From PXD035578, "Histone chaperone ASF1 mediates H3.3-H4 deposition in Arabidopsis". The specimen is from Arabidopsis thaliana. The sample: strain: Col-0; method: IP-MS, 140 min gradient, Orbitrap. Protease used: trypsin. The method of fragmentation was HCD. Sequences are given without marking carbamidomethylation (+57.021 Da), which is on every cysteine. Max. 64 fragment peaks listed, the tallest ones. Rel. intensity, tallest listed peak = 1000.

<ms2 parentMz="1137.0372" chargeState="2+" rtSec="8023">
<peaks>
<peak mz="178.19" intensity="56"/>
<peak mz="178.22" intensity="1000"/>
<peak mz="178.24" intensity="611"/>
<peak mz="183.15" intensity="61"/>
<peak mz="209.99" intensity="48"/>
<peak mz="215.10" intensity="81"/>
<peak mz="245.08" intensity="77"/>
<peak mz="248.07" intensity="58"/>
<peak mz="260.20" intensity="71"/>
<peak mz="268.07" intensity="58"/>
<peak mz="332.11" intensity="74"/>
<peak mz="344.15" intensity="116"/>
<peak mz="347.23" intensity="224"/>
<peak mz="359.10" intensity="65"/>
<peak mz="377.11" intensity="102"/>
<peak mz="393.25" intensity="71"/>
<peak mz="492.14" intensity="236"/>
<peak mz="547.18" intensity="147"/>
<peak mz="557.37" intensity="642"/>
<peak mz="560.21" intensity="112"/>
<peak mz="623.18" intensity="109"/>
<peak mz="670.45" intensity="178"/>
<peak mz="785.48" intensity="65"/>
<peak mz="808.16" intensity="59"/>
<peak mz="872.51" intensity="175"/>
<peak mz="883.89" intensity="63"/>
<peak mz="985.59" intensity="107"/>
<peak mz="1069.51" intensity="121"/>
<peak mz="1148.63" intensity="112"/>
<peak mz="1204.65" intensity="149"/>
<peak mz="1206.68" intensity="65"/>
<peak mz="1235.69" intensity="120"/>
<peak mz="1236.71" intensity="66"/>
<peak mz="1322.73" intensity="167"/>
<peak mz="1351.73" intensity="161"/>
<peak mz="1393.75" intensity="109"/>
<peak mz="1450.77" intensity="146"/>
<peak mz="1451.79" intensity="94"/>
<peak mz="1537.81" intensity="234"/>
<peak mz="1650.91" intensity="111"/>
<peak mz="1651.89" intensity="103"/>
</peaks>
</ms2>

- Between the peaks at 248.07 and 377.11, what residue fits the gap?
  The separation is 129.04, consistent with glutamate (E) at residue mass 129.04.

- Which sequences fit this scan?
  CSEDMLSGASSYISDLPISLK [0.99]

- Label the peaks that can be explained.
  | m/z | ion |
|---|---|
| 245.08 | internal ED |
| 248.07 | b2+ |
| 260.20 | y2+ |
| 332.11 | internal SED |
| 347.23 | y3+ |
| 359.10 | b3-H2O+ |
| 377.11 | b3+ |
| 492.14 | b4+ |
| 557.37 | y5+ |
| 623.18 | b5+ |
| 670.45 | y6+ |
| 785.48 | y7+ |
| 872.51 | y8+ |
| 985.59 | y9+ |
| 1235.69 | y11+ |
| 1322.73 | y12+ |
| 1393.75 | y13+ |
| 1450.77 | y14+ |
| 1537.81 | y15+ |
| 1650.91 | y16+ |